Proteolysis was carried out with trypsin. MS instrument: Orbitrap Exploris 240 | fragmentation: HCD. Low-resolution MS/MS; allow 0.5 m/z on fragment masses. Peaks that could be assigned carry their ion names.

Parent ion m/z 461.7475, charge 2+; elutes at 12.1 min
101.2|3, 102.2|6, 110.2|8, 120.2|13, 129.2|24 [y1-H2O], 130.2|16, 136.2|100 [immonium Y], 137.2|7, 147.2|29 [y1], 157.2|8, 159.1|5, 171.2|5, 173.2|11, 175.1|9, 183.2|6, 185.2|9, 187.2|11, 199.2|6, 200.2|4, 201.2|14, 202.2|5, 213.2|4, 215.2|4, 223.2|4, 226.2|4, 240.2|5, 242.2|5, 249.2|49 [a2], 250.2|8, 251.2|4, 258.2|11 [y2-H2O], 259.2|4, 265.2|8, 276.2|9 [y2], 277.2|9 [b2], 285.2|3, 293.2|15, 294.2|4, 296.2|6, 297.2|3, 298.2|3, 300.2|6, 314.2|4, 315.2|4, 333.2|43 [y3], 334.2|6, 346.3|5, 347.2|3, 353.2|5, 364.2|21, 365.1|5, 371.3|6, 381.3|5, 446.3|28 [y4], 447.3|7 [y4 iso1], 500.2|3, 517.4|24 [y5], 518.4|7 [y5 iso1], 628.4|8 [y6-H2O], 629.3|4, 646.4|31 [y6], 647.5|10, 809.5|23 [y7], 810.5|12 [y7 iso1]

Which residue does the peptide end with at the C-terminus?
That is lysine (K).

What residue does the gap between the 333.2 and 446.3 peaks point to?
gap=113.1; residue=leucine or isoleucine (L/I); residue mass=113.1

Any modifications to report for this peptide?
No, none to report.

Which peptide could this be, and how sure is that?
  IYEALGEK, 0.99

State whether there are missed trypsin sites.
Zero.

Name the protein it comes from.
Protein disulfide-isomerase (LOC551435, A0A7M7SQD3), residues 404 to 411.

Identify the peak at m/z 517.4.
Ion y5 is the peak at m/z 517.4: the last 5 residues (ALGEK), charge 1+.

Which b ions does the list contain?
b2.